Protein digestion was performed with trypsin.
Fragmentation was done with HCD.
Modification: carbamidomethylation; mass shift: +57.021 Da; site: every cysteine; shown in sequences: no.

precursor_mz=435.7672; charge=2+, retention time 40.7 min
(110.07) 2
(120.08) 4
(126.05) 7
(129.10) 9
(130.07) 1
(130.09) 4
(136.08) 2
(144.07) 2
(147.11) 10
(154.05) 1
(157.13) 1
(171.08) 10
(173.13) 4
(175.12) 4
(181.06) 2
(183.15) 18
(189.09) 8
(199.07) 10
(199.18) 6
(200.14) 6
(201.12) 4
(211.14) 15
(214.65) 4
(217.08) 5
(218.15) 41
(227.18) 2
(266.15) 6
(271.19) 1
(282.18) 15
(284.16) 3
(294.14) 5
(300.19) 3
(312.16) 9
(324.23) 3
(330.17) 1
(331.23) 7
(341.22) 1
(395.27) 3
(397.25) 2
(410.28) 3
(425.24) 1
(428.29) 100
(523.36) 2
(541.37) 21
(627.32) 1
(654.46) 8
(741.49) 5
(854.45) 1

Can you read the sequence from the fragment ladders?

In neutral form, the 2+ precursor at m/z 435.7672 has a mass of 869.520 Da.

y series, reading in from the C-terminus, initial value water plus a proton (19.018):
y1 147.11: +128.09 = K
y2 218.15: +71.04 = A
y3 331.23: +113.08 = L/I
y4 428.29: +97.06 = P
y5 541.37: +113.08 = L/I
y6 654.46: +113.09 = L/I
y7 741.49: +87.03 = S
From: last y ion; to: whole peptide (MH+); difference: 129.04 = E

b ions in order from the N-terminus, measured from a proton (1.007):
b2 217.08: +216.07 = a gap, perhaps D + T, or E + S
b3 330.17: +113.09 = L/I

Match = ESLLPIAK, mass (calc.) = 869.522 Da. These steps cannot tell L from I.

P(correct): 99%
Peak assignments: 147.11 = y_1 | 218.15 = y_2 | 331.23 = y_3 | 428.29 = y_4 | 214.65 = y_4^2 | 541.37 = y_5 | 271.19 = y_5^2 | 654.46 = y_6 | 741.49 = y_7 | 217.08 = b_2 | 330.17 = b_3 | 129.10 = y_1-H2O | 130.09 = y_1-NH3 | 200.14 = y_2-H2O | 201.12 = y_2-NH3 | 410.28 = y_4-H2O | 199.07 = b_2-H2O | 312.16 = b_3-H2O | 425.24 = b_4-H2O | 189.09 = a_2 | 183.15 = int. LP-CO | 199.18 = int. LL-CO | 211.14 = int. LP | 227.18 = int. LL | 282.18 = int. PIA | 324.23 = int. LLP | 395.27 = int. LPIA